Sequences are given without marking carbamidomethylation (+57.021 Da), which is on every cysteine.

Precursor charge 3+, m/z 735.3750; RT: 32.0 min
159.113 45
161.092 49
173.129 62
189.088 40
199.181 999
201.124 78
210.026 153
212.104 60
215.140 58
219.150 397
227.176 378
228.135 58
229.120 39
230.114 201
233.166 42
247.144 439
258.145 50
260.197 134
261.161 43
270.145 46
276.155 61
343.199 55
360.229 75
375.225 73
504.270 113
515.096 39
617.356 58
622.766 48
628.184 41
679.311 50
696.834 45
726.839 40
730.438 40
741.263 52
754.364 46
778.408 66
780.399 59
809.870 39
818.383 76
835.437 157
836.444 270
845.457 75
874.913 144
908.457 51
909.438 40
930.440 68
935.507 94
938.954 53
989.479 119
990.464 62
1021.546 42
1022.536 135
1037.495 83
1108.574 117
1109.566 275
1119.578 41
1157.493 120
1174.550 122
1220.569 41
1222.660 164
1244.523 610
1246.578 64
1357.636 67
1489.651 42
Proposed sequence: LLTQLENFAHEQNYNELK
Est. probability: 0.99
Other contenders: n/a
Molecular formula: C98H150N26O32
Calculated monoisotopic mass: 2203.0909 Da
Share of listed intensity explained: 33%
Bond coverage: 10 of 17
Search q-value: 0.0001
Observed mass: 2203.103 Da
Stretches of unproven order: E6-N7, F8-A9, N13-E16, L17-K18
Interpreted peaks:
159.113 45 ?
161.092 49 ?
173.129 62 ?
189.088 40 ?
199.181 999 a2
201.124 78 ?
210.026 153 ?
212.104 60 ?
215.140 58 ?
219.150 397 ?
227.176 378 b2
228.135 58 ?
229.120 39 ?
230.114 201 ?
233.166 42 ?
247.144 439 ?
258.145 50 ?
260.197 134 y2
261.161 43 ?
270.145 46 ?
276.155 61 ?
343.199 55 internal LTQ
360.229 75 ?
375.225 73 ?
504.270 113 ?
515.096 39 ?
617.356 58 ?
622.766 48 ?
628.184 41 ?
679.311 50 ?
696.834 45 y11^2
726.839 40 ?
730.438 40 ?
741.263 52 ?
754.364 46 ?
778.408 66 ?
780.399 59 y6
809.870 39 y13-NH3^2
818.383 76 y13^2
835.437 157 ?
836.444 270 ?
845.457 75 ?
874.913 144 y14^2
908.457 51 y7
909.438 40 ?
930.440 68 y15-NH3^2
935.507 94 ?
938.954 53 y15^2
989.479 119 y16^2
990.464 62 ?
1021.546 42 ?
1022.536 135 ?
1037.495 83 y8
1108.574 117 ?
1109.566 275 ?
1119.578 41 ?
1157.493 120 ?
1174.550 122 y9
1220.569 41 ?
1222.660 164 ?
1244.523 610 ?
1246.578 64 ?
1357.636 67 ?
1489.651 42 y12-NH3
Another precursor seems to contribute: VFLSSVGSQMTAIK [z=2] - 247.144 -> b2; 360.229 -> b3; 835.437 -> y8; 1021.546 -> y10; 1108.574 -> y11

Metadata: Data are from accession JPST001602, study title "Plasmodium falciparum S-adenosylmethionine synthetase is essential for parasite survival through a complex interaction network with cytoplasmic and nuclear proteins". The sample: organism: Plasmodium falciparum; strain: NF54; extract: streptavidin pull-down of biotinylated proteins; method: nanoLC-MS/MS Orbitrap Exploris 480 DDA positive mode. Digested with trypsin. Fragmented by HCD.